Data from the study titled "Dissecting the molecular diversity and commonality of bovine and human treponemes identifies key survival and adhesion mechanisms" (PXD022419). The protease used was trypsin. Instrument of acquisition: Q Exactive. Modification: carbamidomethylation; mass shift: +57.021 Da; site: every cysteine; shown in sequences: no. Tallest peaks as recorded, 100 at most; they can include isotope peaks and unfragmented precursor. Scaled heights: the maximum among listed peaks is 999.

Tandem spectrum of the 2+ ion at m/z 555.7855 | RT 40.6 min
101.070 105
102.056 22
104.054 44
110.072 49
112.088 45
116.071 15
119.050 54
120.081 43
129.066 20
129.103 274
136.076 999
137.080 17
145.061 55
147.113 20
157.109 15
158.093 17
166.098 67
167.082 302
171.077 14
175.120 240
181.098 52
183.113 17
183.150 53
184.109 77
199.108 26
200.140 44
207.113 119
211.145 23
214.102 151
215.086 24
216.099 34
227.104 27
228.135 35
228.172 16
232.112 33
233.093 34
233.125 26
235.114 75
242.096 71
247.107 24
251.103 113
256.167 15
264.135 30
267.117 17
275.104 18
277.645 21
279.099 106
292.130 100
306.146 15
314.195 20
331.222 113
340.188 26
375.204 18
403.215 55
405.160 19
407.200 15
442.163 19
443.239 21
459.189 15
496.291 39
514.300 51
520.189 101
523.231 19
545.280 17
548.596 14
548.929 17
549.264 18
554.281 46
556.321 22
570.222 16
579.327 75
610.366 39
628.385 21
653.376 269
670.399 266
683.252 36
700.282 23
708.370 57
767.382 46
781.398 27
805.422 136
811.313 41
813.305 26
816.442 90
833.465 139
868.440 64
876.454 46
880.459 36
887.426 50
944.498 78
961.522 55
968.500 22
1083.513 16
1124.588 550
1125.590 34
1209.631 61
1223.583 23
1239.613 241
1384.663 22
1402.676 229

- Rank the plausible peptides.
  AYAPESAFVR, high

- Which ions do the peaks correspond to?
  175.120 is y1 | 579.327 is y5 | 708.370 is y6 | 805.422 is y7 | 403.215 is y7^2 | 876.454 is y8 | 306.146 is b3 | 157.109 is y1-H2O | 158.093 is y1-NH3 | 207.113 is a2 | 102.056 is imm(E) | 112.088 is imm(R-NH3) | 120.081 is imm(F) | 136.076 is imm(Y) | 137.080 is imm(Y)+i
Likely interfering peptide: QMYDYQYPIERR, 3+, precursor 554.60. Ions: 331.222 is y2 | 670.399 is y5 | 833.465 is y6 | 961.522 is y7 | 1124.588 is y8 | 1239.613 is y9 | 1402.676 is y10